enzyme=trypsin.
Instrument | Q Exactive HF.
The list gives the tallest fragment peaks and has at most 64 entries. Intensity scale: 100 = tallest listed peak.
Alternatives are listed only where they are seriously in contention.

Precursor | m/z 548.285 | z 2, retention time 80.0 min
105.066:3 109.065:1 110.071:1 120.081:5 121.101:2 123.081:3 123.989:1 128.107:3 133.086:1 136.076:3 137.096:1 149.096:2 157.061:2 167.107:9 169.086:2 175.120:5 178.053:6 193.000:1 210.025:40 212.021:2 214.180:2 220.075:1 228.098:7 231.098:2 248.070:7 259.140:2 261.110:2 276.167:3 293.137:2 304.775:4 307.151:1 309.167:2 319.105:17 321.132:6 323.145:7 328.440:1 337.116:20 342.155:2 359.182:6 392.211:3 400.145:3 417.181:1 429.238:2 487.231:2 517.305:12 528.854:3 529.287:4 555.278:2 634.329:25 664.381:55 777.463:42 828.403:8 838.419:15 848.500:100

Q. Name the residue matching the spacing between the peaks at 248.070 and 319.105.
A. That is a gap of 71.035, so it matches alanine (A) (residue mass 71.037).

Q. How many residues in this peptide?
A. The peptide has 9 residues.

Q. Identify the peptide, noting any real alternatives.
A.
1) SC[Carbamidomethyl]ALFQITR [99%]

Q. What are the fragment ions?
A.
y1 +R	175.120
y2 +T	276.167
y4 +QI	517.305
y5 +F	664.381
y6 +L	777.463
y7 +A	848.500
b2 +SC[Carbamidomethyl]	248.070
b3 +A	319.105
y2-NH3	259.140
a2	220.075
Imm-F	120.081

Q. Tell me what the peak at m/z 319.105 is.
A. m/z 319.105, ion b3, the first 3 residues (SCA), charge 1+.